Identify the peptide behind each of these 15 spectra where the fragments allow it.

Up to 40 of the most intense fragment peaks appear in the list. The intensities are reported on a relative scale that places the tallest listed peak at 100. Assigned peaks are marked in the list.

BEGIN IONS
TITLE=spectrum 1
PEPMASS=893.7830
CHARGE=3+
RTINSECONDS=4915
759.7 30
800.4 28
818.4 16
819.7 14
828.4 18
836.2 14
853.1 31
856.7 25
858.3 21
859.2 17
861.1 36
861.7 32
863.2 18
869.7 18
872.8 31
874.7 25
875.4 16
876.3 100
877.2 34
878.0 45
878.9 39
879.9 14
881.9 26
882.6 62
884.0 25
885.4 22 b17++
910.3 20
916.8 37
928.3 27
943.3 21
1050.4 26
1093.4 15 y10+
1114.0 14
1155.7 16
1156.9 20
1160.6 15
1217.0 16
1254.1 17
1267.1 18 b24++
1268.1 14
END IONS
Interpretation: NERPDGVLLTFGGQTALNC[+45.9877]GVELTK with an M+1 precursor
Est. probability: 35%
Runners-up: none close

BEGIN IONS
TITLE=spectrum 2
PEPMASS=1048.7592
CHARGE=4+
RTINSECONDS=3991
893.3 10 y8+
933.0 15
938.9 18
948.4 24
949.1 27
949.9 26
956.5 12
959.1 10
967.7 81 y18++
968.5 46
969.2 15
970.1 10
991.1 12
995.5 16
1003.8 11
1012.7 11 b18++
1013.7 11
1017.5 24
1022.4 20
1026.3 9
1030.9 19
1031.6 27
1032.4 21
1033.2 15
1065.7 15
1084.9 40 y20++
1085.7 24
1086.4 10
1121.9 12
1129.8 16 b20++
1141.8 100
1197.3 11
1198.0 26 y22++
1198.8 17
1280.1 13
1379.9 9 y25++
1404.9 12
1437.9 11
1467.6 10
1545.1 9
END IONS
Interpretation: NDKPSTYANIQSNSNYLIAYPTGVLPYTPDTKPSM[+15.9949]EGK with an M+1 precursor
Est. probability: 10%
Runners-up: NDKPSTYANIQSN[+0.9840]SNYLIAYPTGVLPYTPDTKPSM[+15.9949]EGK [10%]; NDKPSTYANIQSNSN[+0.9840]YLIAYPTGVLPYTPDTKPSM[+15.9949]EGK [5%]; NDKPSTYAN[+0.9840]IQSNSNYLIAYPTGVLPYTPDTKPSM[+15.9949]EGK [5%]

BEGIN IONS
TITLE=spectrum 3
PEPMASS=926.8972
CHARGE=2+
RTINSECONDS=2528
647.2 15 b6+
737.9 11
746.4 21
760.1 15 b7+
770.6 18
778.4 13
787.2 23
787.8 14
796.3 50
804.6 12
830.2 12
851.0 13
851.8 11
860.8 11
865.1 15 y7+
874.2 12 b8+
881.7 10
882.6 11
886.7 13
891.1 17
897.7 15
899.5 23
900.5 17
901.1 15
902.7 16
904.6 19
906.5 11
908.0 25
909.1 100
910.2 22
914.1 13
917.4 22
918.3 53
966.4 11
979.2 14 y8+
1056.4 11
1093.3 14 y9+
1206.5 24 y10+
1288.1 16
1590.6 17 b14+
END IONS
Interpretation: TSQNSELNNM[+15.9949]QDLVED
Est. probability: 90%
Runners-up: none close

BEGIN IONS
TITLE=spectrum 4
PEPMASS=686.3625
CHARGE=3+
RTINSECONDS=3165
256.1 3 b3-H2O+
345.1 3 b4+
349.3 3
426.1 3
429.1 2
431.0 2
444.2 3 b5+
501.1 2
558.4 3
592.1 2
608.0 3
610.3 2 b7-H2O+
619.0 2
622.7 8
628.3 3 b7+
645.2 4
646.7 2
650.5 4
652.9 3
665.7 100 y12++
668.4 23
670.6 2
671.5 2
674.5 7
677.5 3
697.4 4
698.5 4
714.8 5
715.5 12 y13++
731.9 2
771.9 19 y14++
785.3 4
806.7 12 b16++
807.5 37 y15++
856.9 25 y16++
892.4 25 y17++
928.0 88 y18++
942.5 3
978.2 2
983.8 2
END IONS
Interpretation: TTAAVALVDVN[+0.9840]PEDKSALNK
Est. probability: 40%
Runners-up: TTAAVALVDVNPEDKSALN[+0.9840]K [15%]

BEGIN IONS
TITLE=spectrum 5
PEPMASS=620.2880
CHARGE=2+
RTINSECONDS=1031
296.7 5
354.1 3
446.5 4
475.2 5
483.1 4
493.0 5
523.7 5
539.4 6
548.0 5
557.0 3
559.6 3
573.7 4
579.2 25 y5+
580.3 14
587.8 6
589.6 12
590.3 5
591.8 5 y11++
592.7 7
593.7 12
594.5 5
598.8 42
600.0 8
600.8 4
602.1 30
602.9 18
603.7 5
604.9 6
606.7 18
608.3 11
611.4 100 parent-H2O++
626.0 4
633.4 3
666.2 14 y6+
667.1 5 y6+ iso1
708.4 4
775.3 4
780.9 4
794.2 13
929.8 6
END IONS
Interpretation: GSGSRQ[+0.9840]SPSYGR
Est. probability: 30%
Runners-up: none close

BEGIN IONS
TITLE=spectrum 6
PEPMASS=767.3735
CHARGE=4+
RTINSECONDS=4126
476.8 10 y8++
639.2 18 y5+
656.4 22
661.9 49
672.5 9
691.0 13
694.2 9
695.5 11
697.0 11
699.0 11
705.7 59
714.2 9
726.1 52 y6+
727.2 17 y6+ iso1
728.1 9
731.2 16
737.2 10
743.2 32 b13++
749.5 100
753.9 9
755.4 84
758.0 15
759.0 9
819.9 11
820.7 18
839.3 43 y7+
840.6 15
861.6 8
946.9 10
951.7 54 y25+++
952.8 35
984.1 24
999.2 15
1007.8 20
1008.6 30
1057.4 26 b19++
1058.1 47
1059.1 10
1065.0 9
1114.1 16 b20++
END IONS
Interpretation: VLYDAEISQIHQSVTDTNVILSM[+15.9949]DN[+0.9840]SR with an M+1 precursor
Est. probability: 85%
Runners-up: none close

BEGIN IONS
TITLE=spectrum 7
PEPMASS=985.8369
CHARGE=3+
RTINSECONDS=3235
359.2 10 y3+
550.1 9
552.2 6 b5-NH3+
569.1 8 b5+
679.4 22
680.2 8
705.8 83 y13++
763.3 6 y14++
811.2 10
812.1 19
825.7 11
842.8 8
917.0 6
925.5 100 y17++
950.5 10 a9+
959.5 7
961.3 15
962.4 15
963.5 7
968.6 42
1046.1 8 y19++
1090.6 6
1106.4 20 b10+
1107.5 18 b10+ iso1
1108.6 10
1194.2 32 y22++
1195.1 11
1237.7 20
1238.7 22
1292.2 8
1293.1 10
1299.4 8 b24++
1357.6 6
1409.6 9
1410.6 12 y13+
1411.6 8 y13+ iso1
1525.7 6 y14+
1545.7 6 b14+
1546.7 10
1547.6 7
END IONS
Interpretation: LNVNQPQAIQPQVDPPVQTVN[+0.9840]EGEPSR
Est. probability: 30%
Runners-up: LNVNQPQAIQPQVDPPVQ[+0.9840]TVNEGEPSR [25%]

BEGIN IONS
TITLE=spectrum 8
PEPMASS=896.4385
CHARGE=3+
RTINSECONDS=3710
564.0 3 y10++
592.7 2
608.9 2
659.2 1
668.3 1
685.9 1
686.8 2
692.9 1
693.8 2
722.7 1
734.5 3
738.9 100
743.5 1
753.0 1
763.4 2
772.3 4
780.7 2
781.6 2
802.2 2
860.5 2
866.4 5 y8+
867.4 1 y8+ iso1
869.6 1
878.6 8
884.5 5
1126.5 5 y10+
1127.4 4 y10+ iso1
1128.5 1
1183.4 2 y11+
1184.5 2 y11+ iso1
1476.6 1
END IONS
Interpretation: GLGSNERLEFIVSTGPYPSESAM[+15.9949]TK with an M+1 precursor
Est. probability: 35%
Runners-up: none close

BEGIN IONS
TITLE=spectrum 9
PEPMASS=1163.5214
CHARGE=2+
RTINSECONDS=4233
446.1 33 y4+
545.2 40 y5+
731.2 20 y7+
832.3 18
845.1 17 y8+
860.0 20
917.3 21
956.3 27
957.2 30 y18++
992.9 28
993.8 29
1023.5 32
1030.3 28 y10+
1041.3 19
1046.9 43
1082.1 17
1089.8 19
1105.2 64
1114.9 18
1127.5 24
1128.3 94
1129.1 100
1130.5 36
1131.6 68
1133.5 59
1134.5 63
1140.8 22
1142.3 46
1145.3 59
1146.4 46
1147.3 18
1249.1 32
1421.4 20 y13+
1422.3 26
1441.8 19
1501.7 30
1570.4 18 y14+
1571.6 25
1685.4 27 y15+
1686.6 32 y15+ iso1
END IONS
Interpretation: VLEAGGLDC[+45.9877]DM[+15.9949]ENANSVVDALK with an M+1 precursor
Est. probability: 30%
Runners-up: VLEAGGLDC[+45.9877]DM[+15.9949]ENAN[+0.9840]SVVDALK [30%]; VLEAGGLDC[+45.9877]DM[+15.9949]EN[+0.9840]ANSVVDALK [15%]

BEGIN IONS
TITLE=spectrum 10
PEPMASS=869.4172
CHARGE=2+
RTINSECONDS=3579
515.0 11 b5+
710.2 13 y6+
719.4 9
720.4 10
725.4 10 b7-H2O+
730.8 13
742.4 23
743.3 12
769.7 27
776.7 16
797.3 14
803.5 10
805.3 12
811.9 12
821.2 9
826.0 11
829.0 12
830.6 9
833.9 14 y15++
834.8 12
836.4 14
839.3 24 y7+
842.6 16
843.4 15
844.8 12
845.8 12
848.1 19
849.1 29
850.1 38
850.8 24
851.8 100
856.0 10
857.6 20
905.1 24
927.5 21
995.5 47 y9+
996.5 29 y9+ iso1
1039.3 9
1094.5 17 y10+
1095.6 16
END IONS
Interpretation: ASDQLQ[+0.9840]VGVEFEASTR
Est. probability: 55%
Runners-up: ASDQ[+0.9840]LQVGVEFEASTR [25%]

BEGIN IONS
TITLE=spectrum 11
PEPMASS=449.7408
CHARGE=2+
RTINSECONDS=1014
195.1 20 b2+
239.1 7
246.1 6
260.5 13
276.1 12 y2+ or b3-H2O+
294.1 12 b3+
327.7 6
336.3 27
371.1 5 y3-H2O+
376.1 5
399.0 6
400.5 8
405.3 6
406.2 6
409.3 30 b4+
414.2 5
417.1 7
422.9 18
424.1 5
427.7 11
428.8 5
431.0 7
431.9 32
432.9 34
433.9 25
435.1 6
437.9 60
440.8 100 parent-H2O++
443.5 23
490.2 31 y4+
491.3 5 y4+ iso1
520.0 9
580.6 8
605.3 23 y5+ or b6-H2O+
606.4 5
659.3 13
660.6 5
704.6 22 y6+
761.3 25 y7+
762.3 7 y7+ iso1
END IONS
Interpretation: HGVN[+0.9840]TITR
Est. probability: 98%
Runners-up: none close

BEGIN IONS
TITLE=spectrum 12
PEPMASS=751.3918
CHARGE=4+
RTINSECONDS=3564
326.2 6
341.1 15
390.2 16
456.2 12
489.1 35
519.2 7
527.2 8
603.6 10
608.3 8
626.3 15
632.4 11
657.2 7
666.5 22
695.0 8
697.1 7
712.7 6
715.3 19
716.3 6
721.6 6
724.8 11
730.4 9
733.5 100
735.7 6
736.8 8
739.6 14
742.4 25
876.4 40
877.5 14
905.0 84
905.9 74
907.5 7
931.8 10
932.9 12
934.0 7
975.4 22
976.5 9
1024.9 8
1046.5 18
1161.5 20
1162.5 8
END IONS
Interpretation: unknown

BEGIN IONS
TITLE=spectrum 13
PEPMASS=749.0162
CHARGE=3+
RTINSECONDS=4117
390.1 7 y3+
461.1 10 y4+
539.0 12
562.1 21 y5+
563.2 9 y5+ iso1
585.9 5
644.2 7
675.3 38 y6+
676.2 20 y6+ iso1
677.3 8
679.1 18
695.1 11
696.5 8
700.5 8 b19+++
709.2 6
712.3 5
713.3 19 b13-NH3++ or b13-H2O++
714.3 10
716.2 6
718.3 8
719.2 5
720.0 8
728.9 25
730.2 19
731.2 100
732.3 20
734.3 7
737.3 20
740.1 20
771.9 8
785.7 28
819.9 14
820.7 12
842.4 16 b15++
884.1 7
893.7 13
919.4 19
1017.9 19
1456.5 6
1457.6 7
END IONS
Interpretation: FGEGHEQ[+0.9840]ENTNTPKITAENK
Est. probability: 20%
Runners-up: FGEGHEQENTN[+0.9840]TPKITAENK [10%]; FGEGHEQEN[+0.9840]TNTPKITAENK [5%]

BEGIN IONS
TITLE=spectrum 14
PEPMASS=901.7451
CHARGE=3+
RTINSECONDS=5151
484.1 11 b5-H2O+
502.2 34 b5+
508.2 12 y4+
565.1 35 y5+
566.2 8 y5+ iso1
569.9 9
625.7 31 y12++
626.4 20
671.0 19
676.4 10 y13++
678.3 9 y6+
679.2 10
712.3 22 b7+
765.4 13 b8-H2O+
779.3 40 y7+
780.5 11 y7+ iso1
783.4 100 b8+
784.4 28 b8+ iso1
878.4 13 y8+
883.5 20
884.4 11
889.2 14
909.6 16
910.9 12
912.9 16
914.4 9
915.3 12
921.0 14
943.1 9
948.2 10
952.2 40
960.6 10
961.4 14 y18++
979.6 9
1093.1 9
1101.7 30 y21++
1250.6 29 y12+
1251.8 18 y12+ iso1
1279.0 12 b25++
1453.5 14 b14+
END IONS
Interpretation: APSVFPLAPC[+45.9877]C[+47.9847]GDTPSSTVTLGC[+45.9877]LVK
Est. probability: 35%
Runners-up: none close

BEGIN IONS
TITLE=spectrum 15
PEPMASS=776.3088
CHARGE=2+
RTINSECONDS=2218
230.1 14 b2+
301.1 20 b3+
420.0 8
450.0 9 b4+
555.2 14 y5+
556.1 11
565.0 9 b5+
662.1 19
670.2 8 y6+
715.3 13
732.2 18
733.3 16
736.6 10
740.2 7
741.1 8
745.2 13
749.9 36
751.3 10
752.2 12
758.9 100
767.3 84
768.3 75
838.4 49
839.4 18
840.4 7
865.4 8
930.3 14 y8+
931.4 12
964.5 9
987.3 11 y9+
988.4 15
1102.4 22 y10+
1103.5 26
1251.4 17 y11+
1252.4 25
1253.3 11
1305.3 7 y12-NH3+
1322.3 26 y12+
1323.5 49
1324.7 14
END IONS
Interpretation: TQAC[+45.9877]N[+0.9840]GYPDSGYTK
Est. probability: 85%
Runners-up: none close

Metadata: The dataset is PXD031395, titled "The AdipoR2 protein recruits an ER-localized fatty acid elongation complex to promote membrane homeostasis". Species listed for the study: Caenorhabditis elegans and Homo sapiens. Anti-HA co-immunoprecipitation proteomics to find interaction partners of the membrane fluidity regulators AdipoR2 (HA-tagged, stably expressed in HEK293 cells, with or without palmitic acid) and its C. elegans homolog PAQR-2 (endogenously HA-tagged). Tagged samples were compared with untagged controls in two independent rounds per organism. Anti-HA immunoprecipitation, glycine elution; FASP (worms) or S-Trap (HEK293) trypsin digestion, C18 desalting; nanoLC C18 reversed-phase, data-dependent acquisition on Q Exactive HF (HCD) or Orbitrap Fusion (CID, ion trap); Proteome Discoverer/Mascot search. Conditions of this sample: material: whole worms; genotype: HA::PAQR-2 (endogenous tag); extract: anti-HA immunoprecipitate; method: Orbitrap Fusion, CID ion trap. enzyme=trypsin. Fragmentation = CID. Fragment m/z values are accurate only to about 0.5.